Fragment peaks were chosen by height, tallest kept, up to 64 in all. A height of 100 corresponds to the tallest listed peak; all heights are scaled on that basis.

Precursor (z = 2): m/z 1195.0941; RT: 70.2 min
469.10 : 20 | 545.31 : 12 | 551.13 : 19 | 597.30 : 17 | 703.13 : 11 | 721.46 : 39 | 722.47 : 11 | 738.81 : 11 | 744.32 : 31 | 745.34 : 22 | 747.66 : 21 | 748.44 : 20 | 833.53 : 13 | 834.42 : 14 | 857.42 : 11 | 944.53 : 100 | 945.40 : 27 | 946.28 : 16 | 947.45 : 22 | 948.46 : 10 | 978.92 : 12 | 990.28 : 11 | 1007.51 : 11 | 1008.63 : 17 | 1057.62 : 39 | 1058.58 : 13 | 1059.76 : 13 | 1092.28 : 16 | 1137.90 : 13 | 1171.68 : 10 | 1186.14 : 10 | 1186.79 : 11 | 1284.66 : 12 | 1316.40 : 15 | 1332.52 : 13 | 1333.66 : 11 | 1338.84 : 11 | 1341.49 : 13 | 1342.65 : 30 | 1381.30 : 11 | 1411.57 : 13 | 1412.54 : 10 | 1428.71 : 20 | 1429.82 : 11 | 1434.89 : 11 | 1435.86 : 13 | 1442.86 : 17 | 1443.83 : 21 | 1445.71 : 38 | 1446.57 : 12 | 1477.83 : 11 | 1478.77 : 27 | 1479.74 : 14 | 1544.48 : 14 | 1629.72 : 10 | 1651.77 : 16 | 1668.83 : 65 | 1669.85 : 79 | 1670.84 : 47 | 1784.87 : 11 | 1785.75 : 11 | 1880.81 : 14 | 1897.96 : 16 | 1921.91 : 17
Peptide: AVTGYNDPETGNIISLFQAMNK(+6) [confident, 99%]
PTMs: a heavy SILAC label on K22; Molecular formula: C98[13C]6H163N27O35S; Backbone bonds with an ion: 9 of 21; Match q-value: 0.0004; Source protein: Desmoplakin (Dsp, E9Q557); Taxon: Mus musculus; Neutral mass: 2388.174 Da; Order not shown by the fragments: A1-Y5, N6-D7, P8-E9, T10-G11, N12-I13, Q18-K22
Assignments: 944.53 (y8) | 1669.85 (y15 M+1) | 1668.83 (y15) | 721.46 (b7) | 1057.62 (y9) | 1445.71 (b14) | 744.32 (y6) | 945.40 (y8 M+1) | 947.45 (b9) | 1428.71 (b14-NH3) | 597.30 (y5) | 1442.86 (y13) | 1897.96 (y17) | 1058.58 (y9 M+1) | 1332.52 (b13) | 1446.57 (b14 M+1) | 1284.66 (y11) | 722.47 (b7 M+1) | 1333.66 (b13 M+1) | 1429.82 (b14-NH3 M+1) | 857.42 (y7) | 1186.14 (precursor-H2O++) | 948.46 (b9 M+1)

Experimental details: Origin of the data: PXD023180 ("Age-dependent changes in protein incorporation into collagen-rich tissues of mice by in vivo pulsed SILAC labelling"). Organism of origin: Mus musculus. Recorded for this sample: treatment: pulsed SILAC heavy lysine diet. For digestion, trypsin was used. The peptide ions were fragmented by CID. MS2 resolution: low (0.5 m/z tolerance).